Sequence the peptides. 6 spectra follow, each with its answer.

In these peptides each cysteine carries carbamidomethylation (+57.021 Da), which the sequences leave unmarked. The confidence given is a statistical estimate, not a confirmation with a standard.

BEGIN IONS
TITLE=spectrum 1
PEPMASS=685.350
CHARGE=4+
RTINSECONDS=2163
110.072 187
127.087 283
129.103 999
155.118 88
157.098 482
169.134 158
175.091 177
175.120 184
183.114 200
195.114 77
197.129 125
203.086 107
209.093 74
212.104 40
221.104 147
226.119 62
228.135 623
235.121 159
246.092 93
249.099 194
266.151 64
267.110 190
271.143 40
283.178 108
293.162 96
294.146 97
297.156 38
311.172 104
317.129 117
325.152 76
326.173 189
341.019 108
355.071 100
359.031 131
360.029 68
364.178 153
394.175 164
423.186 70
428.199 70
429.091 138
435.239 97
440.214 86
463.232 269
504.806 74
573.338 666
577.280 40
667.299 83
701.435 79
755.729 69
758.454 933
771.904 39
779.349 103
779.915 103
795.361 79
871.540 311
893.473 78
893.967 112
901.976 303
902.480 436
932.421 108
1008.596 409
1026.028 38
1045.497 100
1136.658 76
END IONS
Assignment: GVAMNPVEHPFGGGNHQHIGKPSTIR at M+1 85%
Mods: none
Theoretical neutral mass: 2736.3667 Da
Source protein: Large ribosomal subunit protein uL2 (RPL8, P62917)
Assignments:
129.103  a2
758.454  y7
573.338  y5
228.135  b3
157.098  b2
902.480  y17^2 isotope
1008.596  y9
871.540  y8
901.976  y17^2
463.232  int(PVEH)
249.099  int(EH-H2O)
267.110  int(EH)
326.173  int(PVE)
110.072  Imm-H
175.120  y1
175.091  int(AM-CO)
235.121  int(HP)
169.134  int(PV-CO)
197.129  int(PV)
317.129  int(AMN)
283.178  int(GKP)
203.086  int(AM)
311.172  int(NPV)
779.915  y15^2
246.092  int(MN)
440.214  int(NPVE)
667.299  b14-NH3^2
701.435  y6
1136.658  y10
504.806  y9^2
755.729  y21^3
212.104  int(NP)
1026.028  y19-H2O^2

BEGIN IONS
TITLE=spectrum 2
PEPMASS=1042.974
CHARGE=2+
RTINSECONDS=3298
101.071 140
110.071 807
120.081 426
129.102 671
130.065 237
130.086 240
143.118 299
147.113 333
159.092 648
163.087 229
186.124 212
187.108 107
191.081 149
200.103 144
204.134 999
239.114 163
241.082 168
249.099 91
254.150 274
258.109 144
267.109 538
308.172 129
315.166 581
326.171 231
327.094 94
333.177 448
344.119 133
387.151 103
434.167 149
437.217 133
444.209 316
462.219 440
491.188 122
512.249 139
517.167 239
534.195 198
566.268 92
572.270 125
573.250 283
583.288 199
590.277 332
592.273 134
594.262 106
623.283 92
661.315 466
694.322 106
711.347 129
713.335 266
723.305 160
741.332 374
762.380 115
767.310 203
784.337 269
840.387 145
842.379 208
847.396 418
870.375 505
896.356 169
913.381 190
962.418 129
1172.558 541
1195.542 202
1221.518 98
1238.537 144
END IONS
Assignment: (+43.01)-FGNDGLHEPLDWAQEEGK 99%
Mods: carbamylation on the N-terminus
Theoretical neutral mass: 2083.9235 Da
Source protein: Pseudouridylate synthase 1 homolog (PUS1, Q9Y606)
Assignments:
204.134  y2
110.071  Imm-H
129.102  y1-H2O
159.092  Imm-W
315.166  y3-H2O
1172.558  y10
267.109  int(HE)
661.315  y6
333.177  y3
462.219  y4
120.081  Imm-F
847.396  y7
147.113  y1
590.277  y5
444.209  y4-H2O
573.250  y5-NH3
784.337  b7
130.086  y1-NH3
517.167  b5-NH3
326.171  int(PLD)
163.087  a1
186.124  y2-H2O
767.310  b7-NH3
583.288  int(PLDWA)
534.195  b5
913.381  b8
896.356  b8-NH3
239.114  int(HE-CO)
191.081  b1
200.103  int(AQ)
258.109  int(QE)
1238.537  b11
101.071  Imm-Q
512.249  int(PLDW)
344.119  int(GNDG)
437.217  int(GLHE)
711.347  int(PLDWAQ)
308.172  int(GLH)
962.418  y8
572.270  y5-H2O
187.108  y2-NH3
387.151  int(QEE)
1221.518  b11-NH3
249.099  int(HE-H2O)

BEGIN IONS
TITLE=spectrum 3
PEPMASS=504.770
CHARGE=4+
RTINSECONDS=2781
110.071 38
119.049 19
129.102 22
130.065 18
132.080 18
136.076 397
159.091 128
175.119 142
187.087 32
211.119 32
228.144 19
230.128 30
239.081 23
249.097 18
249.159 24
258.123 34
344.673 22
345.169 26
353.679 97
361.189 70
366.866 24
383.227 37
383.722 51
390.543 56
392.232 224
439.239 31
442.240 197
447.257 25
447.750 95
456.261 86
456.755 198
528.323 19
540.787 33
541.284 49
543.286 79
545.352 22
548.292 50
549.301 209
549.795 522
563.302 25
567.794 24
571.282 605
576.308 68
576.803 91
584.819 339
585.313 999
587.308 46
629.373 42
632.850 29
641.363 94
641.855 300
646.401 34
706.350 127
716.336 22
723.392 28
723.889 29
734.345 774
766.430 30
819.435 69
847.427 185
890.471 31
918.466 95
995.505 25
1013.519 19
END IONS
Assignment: ARVDEYLAWQHTTLRR at M+1 90%
Mods: none
Theoretical neutral mass: 2014.0497 Da
Source protein: Glutathione S-transferase theta-1 (GSTT1, P30711)
Assignments:
734.345  b6
571.282  b5
136.076  Imm-Y
584.819  y9^2
392.232  y6^2
549.301  y8^2
442.240  b4
847.427  b7
175.119  y1
159.091  Imm-W
706.350  a6
918.466  b8
447.750  y7-NH3^2
641.363  y10^2
456.261  y7^2
543.286  a5
819.435  a7
576.308  y9-NH3^2
383.722  y6-NH3^2
541.284  y8-NH3^2 isotope
629.373  y5-NH3
110.071  Imm-H
383.227  y6-H2O^2
258.123  int(AW)
646.401  y5
540.787  y8-NH3^2
211.119  b2-NH3
890.471  a8
230.128  int(AW-CO)
766.430  y6-NH3
632.850  y10-NH3^2
447.257  y7-H2O^2
716.336  b6-H2O
545.352  y4
228.144  b2
528.323  y4-NH3

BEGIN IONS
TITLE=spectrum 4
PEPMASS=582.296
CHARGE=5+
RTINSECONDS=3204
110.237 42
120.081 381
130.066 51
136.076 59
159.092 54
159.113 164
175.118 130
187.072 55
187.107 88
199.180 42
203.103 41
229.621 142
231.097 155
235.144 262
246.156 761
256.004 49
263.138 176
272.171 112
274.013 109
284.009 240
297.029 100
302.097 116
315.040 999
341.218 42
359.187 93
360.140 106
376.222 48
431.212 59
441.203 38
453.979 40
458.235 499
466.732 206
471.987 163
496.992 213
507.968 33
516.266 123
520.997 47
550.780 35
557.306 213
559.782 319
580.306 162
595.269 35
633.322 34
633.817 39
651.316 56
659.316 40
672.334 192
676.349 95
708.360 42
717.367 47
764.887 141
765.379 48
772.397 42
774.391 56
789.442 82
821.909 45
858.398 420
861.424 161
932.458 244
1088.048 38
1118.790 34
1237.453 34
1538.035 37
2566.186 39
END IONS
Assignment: TEEVKQDKDDIINIFSVASGHLYER at M+1 85%
Mods: none
Theoretical neutral mass: 2905.4458 Da
Source protein: UDP-glucose:glycoprotein glucosyltransferase 1 (UGGT1, Q9NYU2)
Assignments:
120.081  Imm-F
559.782  y10^2
932.458  y8
466.732  y8^2
580.306  y4
861.424  y7
231.097  b2
175.118  y1
516.266  y9^2
360.140  b3
359.187  y5^2
136.076  Imm-Y
431.212  y7^2
651.316  b11^2
774.391  y6
717.367  y5
341.218  int(IIN)
203.103  a2
1088.048  y19-NH3^2
550.780  y10-H2O^2
633.322  y11^2

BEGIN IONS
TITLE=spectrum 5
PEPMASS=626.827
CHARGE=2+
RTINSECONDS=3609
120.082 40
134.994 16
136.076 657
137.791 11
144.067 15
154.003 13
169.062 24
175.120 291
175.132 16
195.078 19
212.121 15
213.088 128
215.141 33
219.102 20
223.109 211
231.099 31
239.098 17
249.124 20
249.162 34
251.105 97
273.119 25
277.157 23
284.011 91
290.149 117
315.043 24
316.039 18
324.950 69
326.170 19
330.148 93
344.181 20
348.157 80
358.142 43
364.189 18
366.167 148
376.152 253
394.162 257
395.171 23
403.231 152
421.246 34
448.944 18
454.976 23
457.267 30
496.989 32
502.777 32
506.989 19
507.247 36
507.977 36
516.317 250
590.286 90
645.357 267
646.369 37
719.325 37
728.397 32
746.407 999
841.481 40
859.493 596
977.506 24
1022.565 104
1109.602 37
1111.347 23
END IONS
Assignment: (+42.01)-TSYLTELIDR 99%
Mods: acetylation on the N-terminus
Theoretical neutral mass: 1251.6347 Da
Assignments:
746.407  y6
136.076  Imm-Y
859.493  y7
175.120  y1
645.357  y5
394.162  b3
376.152  b3-H2O
516.317  y4
223.109  int(SY-CO)
403.231  y3
366.167  a3
213.088  b2-H2O
290.149  y2
1022.565  y8
251.105  int(SY)
590.286  b5-H2O
841.481  y7-H2O
719.325  b6-H2O
1109.602  y9
507.247  b4
249.162  int(YL-CO)
421.246  y7-H2O^2
215.141  int(LT)
502.777  y8-H2O^2
728.397  y6-H2O
231.099  b2
457.267  int(LTEL)
273.119  y2-NH3
277.157  int(YL)
344.181  int(LTE)
326.170  int(LTE-H2O)
364.189  int(SYL)
144.067  b1

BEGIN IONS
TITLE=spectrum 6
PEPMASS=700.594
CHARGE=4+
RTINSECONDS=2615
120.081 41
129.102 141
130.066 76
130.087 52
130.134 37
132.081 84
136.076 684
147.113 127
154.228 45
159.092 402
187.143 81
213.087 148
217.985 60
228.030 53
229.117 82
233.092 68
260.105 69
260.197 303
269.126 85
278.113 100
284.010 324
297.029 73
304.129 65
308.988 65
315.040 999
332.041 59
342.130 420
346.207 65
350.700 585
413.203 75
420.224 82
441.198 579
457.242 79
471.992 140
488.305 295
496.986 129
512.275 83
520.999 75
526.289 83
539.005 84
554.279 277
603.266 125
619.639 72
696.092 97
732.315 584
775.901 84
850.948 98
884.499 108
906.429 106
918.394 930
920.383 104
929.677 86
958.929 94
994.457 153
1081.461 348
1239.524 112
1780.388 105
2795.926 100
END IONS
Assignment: TDRTEEWYGTQYKQEAIPDEVIK 90%
Mods: none
Theoretical neutral mass: 2798.3399 Da
Source protein: Insulin-degrading enzyme (IDE, P14735)
Assignments:
918.394  b7
136.076  Imm-Y
350.700  y6^2
732.315  b6
441.198  int(PDEV)
342.130  int(PDE)
159.092  Imm-W
1081.461  b8
260.197  y2
488.305  y4
554.279  int(PDEVI)
213.087  int(PD)
129.102  y1-H2O
147.113  y1
603.266  b5
1239.524  b10
884.499  y8
850.948  y15-H2O^2
696.092  precursor-H2O^4
420.224  int(QYK)
229.117  int(EV)
457.242  int(KQEA)
130.087  y1-NH3

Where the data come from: Organism: Homo sapiens. The peptides result from digestion with trypsin. The spectra were recorded with HCD fragmentation.